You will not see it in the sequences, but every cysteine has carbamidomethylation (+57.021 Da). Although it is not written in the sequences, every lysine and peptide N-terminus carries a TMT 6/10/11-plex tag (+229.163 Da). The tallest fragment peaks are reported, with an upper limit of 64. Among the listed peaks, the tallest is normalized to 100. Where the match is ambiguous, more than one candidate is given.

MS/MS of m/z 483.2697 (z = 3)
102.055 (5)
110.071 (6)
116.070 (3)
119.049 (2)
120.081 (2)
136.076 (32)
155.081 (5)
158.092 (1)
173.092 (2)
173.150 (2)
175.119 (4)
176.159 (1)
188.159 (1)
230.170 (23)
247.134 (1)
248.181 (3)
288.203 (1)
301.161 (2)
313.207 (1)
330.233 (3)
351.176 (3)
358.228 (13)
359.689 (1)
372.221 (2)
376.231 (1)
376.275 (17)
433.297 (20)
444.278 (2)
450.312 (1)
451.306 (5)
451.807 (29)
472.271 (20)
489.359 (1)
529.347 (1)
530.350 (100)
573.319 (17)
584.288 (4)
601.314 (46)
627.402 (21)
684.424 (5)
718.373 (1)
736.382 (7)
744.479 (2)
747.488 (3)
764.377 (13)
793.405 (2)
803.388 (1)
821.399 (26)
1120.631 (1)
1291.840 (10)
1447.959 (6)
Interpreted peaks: 102.055 E immonium | 136.076 Y immonium | 155.081 internal GP | 230.170 tag ion | 330.233 a_1 | 358.228 b_1 | 376.275 y_1 | 433.297 y_2 | 444.278 a_2 | 472.271 b_2 | 530.350 y_3 | 573.319 a_3 | 584.288 b_3-NH3 | 601.314 b_3 | 627.402 y_4 | 684.424 y_5 | 736.382 a_4 | 764.377 b_4 | 793.405 a_5 | 803.388 b_5-H2O | 821.399 b_5
Peptide: QNEYGPPGK (confidence 99%)
PTMs: only the fixed ones
Molecular formula: C59[13C]8H104N14[15N]2O19
Monoisotopic mass: 1446.7873 Da
Backbone bonds with an ion: 8 of 8
Neutral mass: 1446.787 Da
Stretches of unproven order: none

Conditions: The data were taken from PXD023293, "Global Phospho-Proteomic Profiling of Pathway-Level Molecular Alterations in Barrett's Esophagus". Biological source: Homo sapiens. Recorded for this sample: material: esophageal biopsy; multiplexed: Barrett's esophagus, paired adjacent normal and non-Barrett's control biopsies. Peptides were generated by digestion with trypsin. Instrument of acquisition: Q Exactive HF-X. Where isotope peaks gave a fragment's charge, it was converted to its singly charged m/z.